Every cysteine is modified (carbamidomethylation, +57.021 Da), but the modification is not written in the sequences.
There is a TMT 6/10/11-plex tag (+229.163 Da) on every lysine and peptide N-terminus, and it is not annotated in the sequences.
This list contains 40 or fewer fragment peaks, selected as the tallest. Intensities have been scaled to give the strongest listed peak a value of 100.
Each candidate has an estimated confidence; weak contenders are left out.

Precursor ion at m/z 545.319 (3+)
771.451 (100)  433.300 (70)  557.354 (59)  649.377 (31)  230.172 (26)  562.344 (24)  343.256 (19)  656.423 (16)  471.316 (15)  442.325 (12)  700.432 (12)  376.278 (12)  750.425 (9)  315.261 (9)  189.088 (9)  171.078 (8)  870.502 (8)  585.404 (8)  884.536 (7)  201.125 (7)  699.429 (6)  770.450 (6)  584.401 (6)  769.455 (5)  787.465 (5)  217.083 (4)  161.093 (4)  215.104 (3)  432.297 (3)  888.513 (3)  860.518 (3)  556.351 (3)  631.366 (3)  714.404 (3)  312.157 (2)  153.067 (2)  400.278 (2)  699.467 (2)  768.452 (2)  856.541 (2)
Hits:
1. IVDVN[Deamidated]LTSEGK | 0.99
PTMs: deamidation on N5 | Intensity explained: 80% | Bonds covered: 10 of 10 | Protein match: Transmembrane 9 superfamily member 3 (Tm9sf3, Q9ET30) | Residues: 168-178 | Species: Mus musculus | Measured neutral mass: 1632.935 Da
Explained peaks:
mz,ion
161.09,int TS-28
171.08,int TS-18
189.09,int TS
215.10,int VD
217.08,int SE
230.17,intact tag
315.26,a1
343.26,b1
376.28,y1
433.30,y2
442.33,b2
557.35,b3
562.34,y3
631.37,y4-18
649.38,y4
656.42,b4
750.43,y5
771.45,b5
856.54,a6
884.54,b6

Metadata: The sample material stems from Mus musculus. Sample conditions: strain: C57BL/6J; material: pancreatic islets.